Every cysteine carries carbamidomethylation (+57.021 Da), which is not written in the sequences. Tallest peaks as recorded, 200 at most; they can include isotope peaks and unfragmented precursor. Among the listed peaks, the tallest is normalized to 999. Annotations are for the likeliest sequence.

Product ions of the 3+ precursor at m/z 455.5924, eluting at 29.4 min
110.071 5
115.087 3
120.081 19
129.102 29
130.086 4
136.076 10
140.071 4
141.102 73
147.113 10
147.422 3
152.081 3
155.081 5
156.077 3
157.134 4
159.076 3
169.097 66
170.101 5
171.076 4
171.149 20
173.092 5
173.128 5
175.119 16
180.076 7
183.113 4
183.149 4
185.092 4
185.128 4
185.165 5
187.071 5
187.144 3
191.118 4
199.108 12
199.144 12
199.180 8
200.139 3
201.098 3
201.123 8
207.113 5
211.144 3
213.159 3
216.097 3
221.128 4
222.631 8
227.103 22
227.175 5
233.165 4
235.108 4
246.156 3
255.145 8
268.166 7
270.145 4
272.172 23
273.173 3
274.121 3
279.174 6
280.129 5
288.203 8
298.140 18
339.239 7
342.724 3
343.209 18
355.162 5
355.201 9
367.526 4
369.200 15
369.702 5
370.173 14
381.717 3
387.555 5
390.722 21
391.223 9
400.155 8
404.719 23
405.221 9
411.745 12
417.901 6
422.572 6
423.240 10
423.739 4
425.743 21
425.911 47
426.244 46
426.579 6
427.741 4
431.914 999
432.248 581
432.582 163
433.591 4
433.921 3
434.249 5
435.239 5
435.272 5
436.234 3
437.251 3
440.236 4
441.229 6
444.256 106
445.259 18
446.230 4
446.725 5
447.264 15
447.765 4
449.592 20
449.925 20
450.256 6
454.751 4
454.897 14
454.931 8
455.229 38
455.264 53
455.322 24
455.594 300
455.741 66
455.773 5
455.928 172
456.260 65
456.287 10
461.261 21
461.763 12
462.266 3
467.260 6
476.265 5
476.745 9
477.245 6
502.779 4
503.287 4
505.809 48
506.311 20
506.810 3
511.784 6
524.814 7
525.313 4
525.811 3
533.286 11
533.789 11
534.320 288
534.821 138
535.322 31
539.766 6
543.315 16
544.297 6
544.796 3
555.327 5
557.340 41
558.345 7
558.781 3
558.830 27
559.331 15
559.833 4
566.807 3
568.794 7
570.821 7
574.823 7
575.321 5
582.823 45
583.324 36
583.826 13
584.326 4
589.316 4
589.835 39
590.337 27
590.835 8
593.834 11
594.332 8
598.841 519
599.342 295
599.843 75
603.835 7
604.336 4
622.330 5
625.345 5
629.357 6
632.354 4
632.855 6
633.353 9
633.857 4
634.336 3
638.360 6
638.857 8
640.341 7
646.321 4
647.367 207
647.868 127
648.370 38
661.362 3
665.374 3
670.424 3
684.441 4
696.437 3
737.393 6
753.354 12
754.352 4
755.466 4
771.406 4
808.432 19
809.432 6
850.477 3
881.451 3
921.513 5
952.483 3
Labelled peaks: y1 +R at 175.119, y2 +P at 272.172, y3 +A at 343.209, y4 +T at 444.256, y4^2 at 222.631, y5 +L at 557.340, y5^2 at 279.174, y6 +L at 670.424, y9^2 +PRS at 505.809, y10^2 +G at 534.320, y11^2 +E at 598.841, y12^2 +P at 647.367, y12^3 at 431.914, b2 +AP at 169.097, b3 +E at 298.140, b4 +G at 355.162, b8 at 808.432, b8^2 at 404.719, b9 +L at 921.513, b9^2 at 461.261, b10^2 +T at 511.784, y2-NH3 at 255.145, y4-H2O at 426.244, y11-H2O^2 at 589.835, y12-H2O^2 at 638.360, y12-NH3^2 at 638.857, b3-H2O at 280.129, b10-H2O^2 at 502.779, a2 at 141.102, a3 at 270.145, precursor-H2O^3 at 449.592, precursor^3 at 455.594, internal-GP at 155.081, internal-EG-CO at 159.076, internal-TA at 173.092, internal-SL-CO at 173.128, internal-SL-H2O at 183.113, internal-EG at 187.071, internal-PE-CO at 199.108, internal-LL-CO at 199.180, internal-SL at 201.123, internal-PE at 227.103, internal-LL at 227.175, b2 13C at 170.101, y2 13C at 273.173, b8^2 13C at 405.221, y12^3 13C at 432.248, y12^3 13C2 at 432.582, y4 13C at 445.259, precursor-H2O^3 13C at 449.925, precursor-H2O^3 13C2 at 450.256, precursor^3 13C at 455.928, precursor^3 13C2 at 456.260, b9^2 13C at 461.763, b9^2 13C2 at 462.266, y9^2 13C at 506.311, y9^2 13C2 at 506.810, y10^2 13C at 534.821, y10^2 13C2 at 535.322, y5 13C at 558.345, y11-H2O^2 13C at 590.337, y11-H2O^2 13C2 at 590.835, y11^2 13C at 599.342, y11^2 13C2 at 599.843, y12^2 13C at 647.868, y12^2 13C2 at 648.370, b8 13C at 809.432
Rank 1: APEGPRSLLTAPR
Est. probability: 99%
Modifications: none; Theoretical neutral mass: 1363.7572 Da; Matched intensity: 81%; Order not fixed by the main ion series: P5-S7

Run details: Recorded for this sample: run type: standard. MS/MS fragmentation: HCD. No biological sample was used; the peptides were synthesised.